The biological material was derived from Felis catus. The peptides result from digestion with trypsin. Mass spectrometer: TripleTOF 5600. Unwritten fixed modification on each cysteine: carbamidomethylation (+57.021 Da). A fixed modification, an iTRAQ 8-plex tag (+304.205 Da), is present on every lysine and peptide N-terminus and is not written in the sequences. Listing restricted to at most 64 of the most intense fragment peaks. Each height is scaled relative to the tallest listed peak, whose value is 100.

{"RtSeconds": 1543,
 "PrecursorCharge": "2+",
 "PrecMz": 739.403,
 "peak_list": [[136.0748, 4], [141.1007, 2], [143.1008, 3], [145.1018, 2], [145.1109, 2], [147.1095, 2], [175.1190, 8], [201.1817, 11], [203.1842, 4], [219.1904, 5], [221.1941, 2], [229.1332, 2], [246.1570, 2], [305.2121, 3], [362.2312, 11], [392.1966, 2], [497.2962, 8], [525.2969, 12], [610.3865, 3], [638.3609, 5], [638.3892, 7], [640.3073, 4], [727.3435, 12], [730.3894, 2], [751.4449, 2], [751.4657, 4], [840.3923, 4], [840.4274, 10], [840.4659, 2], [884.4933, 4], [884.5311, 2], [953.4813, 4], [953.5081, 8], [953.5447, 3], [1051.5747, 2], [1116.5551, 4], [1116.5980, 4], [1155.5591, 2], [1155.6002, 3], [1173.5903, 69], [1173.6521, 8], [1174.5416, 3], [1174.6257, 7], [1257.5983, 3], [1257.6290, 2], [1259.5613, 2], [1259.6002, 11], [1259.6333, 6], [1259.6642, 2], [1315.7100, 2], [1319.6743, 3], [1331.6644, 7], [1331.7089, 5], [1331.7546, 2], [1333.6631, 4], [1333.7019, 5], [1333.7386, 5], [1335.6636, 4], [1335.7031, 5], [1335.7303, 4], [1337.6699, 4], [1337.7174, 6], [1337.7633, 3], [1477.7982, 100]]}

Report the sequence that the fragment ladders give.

The 2+ precursor ion, m/z 739.403, has neutral mass 1476.791 Da.

y-ion series, C-terminus onward, starting at 19.018 (water plus a proton):
y1 175.1190: +156.1012 = R
y2 246.1570: +71.0380 = A
y ion 640.3073: +394.1503 = a gap that this step does not resolve
y ion 727.3435: +87.0362 = S
y ion 840.4274: +113.0839 = L/I
y ion 953.5081: +113.0807 = L/I
y ion 1116.5551: +163.0470 = Y
Going from the last y ion to the whole peptide (MH+): 361.24 = G with the terminal +304.21

b ions, from the N-terminus, starting at a proton (1.007):
b1 362.2312: +361.2239 = G with the terminal +304.21
b2 525.2969: +163.0657 = Y
b3 638.3892: +113.0923 = L/I
b4 751.4657: +113.0765 = L/I

These steps get as far as GYLLS<394.1503>AR, leaving the gaps open. Read L as L or I.

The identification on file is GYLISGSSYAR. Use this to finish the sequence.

Gap 394.1503 -> GSSY (394.149)
The peptide's calculated mass is 1476.788 Da.

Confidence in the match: 0.99
Identified fragments:
| m/z | ion |
|---|---|
| 175.12 | y1 |
| 246.16 | y2 |
| 640.31 | y6 |
| 727.34 | y7 |
| 840.43 | y8 |
| 953.51 | y9 |
| 1116.56 | y10 |
| 362.23 | b1 |
| 525.30 | b2 |
| 638.39 | b3 |
| 751.47 | b4 |
| 229.13 | y2-NH3 |
| 392.20 | y3-NH3 |
| 1051.57 | b8-H2O |
| 497.30 | a2 |
| 610.39 | a3 |
| 730.39 | precursor-H2O^2 |
| 1477.80 | precursor |
| 136.07 | imm(Y) |
| 305.21 | tag ion |